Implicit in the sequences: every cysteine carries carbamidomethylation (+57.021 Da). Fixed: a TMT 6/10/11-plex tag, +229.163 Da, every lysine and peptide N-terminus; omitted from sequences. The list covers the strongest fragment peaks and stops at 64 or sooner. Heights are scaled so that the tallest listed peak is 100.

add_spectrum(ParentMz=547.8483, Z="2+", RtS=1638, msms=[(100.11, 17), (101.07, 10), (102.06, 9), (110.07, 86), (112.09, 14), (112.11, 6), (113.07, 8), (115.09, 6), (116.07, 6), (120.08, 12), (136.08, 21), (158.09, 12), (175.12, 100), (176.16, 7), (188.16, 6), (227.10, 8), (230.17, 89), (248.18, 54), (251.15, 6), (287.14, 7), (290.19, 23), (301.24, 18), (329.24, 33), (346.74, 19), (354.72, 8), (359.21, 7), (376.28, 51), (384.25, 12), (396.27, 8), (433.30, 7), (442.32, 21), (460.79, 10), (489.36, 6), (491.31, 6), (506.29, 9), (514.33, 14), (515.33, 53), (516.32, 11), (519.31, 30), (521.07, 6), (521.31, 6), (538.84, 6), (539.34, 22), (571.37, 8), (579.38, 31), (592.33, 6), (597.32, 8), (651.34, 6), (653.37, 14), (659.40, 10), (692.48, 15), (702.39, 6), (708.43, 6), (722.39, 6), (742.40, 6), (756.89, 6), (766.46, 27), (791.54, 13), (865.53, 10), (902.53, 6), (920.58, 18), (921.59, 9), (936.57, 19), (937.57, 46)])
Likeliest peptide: VIHLVER
Confidence: 99%
Alternatives: none
Modified residues: only the fixed ones
Precursor mass error: +0.9 ppm
Share of listed intensity explained: 52%
Cleavages seen: 6 of 6
Measured neutral mass: 1093.682 Da
Fragment ions:
- 102.06: imm. E
- 110.07: imm. H
- 112.09: imm. R-NH3
- 158.09: y1-NH3
- 175.12: y1
- 230.17: whole tag
- 251.15: int. IH
- 287.14: y2-NH3
- 301.24: a1
- 329.24: b1
- 346.74: b4^2
- 396.27: b5^2
- 442.32: b2
- 460.79: b6^2
- 516.32: y4
- 538.84: precursor-H2O^2
- 539.34: precursor-NH3^2
- 579.38: b3
- 653.37: y5
- 692.48: b4
- 766.46: y6
- 791.54: b5
- 920.58: b6

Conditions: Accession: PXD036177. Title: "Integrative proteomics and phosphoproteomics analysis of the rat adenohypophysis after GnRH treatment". The material is from Rattus norvegicus. Sample details: material: adenohypophysis; multiplexed conditions: negative control and GnRH (gonadorelin) treated. Digested with trypsin. The spectra come from Q Exactive HF, and fragmentation was by HCD.